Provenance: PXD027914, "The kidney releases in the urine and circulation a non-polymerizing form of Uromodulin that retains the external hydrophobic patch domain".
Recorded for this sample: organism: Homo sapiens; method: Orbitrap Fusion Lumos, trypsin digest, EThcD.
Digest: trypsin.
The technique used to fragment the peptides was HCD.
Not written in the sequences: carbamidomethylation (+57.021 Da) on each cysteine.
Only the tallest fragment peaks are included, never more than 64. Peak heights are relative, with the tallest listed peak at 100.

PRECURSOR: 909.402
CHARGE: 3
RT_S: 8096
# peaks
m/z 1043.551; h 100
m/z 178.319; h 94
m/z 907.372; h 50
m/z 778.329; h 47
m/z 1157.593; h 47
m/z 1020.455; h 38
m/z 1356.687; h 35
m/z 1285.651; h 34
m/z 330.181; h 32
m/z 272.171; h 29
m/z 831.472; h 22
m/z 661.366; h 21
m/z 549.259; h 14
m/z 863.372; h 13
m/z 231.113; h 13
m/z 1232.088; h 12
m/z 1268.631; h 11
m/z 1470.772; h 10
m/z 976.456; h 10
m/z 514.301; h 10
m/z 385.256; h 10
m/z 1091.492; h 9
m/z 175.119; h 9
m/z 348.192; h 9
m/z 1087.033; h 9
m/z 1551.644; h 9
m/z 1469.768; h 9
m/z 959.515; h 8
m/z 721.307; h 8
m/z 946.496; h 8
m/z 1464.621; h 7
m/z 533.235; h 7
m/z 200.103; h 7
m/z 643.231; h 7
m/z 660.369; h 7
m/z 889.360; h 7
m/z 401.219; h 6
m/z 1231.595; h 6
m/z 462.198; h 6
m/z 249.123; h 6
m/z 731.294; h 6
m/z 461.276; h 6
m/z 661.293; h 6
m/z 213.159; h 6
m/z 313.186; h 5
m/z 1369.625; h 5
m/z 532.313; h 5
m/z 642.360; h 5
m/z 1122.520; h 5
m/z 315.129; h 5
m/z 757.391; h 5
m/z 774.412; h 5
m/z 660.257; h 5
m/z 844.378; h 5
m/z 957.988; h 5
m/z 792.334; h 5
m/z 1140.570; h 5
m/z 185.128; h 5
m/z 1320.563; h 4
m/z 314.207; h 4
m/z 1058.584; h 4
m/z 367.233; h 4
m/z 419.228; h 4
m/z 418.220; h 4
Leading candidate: AGADFAQMAIAQSGSDNALEGGDMGWR 99%
Formula: C113H172N34O41S2 | Calculated mass: 2725.1861 Da | Share of listed intensity explained: 30% | Cleavages seen: 19 of 26 | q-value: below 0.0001 | Order not shown by the fragments: A1-A3, A11-Q12, G14-S15, D16-N17, G22-D23, G25-W26
Ion assignments: 175.119 y1, 200.103 b3, 313.186 IAQ internal, 315.129 b4, 418.220 y3, 462.198 b5, 533.235 b6, 549.259 y4, 661.293 b7, 721.307 y6, 778.329 y7, 792.334 b8, 863.372 b9, 889.360 y8-H2O, 907.372 y8, 976.456 b10, 1020.455 y9, 1091.492 y10, 1320.563 y12, 1464.621 y14, 1551.644 y15